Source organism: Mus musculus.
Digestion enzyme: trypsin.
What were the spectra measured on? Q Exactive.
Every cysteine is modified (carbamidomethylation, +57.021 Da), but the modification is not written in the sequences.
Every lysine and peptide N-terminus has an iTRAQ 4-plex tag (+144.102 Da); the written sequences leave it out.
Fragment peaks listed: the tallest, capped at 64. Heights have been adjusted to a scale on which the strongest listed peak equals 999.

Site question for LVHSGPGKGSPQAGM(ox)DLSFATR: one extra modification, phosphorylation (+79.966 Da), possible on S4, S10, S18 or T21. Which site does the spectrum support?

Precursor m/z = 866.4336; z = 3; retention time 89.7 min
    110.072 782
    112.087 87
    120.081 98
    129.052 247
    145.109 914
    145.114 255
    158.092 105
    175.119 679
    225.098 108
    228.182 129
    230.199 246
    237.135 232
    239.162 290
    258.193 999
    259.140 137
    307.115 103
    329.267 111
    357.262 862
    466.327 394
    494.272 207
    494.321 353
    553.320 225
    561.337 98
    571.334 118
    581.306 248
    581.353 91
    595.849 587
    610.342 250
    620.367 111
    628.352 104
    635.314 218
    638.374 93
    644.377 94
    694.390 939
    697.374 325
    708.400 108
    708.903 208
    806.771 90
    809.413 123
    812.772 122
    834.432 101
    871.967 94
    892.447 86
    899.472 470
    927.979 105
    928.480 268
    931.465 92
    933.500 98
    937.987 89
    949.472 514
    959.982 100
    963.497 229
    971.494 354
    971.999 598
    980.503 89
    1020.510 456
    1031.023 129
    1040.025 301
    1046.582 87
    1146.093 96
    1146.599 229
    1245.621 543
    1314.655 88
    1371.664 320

b9 2+ at 561.337, b4 at 581.353 and b5 at 638.374 can be matched with the modification on S10, but not with it on S4. y5 at 581.306, y6 at 694.390 and y7 at 809.413: consistent with S10, not with S18. y4 at 494.272, y5 at 581.306 and y6 at 694.390: consistent with S10, not with T21. The modification resides on S10; written in full, LVHSGPGKGS(ph)PQAGM(ox)DLSFATR.

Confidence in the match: very high, 99%
Identified fragments:
110.072 H immonium
112.087 R-NH3 immonium
120.081 F immonium
145.109 tag ion
158.092 y1-NH3
175.119 y1
225.098 internal HS
230.199 a1
237.135 internal VH
258.193 b1
259.140 y2-NH3
329.267 a2
357.262 b2
466.327 a3
494.272 y4
494.321 b3
561.337 b9 2+
581.306 y5
581.353 b4
595.849 b10-H3PO4 2+
620.367 b5-H2O
638.374 b5
644.377 b11-H3PO4 2+
694.390 y6
708.400 b12-H3PO4 2+
809.413 y7
892.447 y8-CH4SO
931.465 y17-H3PO4 2+
949.472 y9-CH4SO
959.982 y18-H3PO4 2+
1020.510 y10-CH4SO
1245.621 y12-CH4SO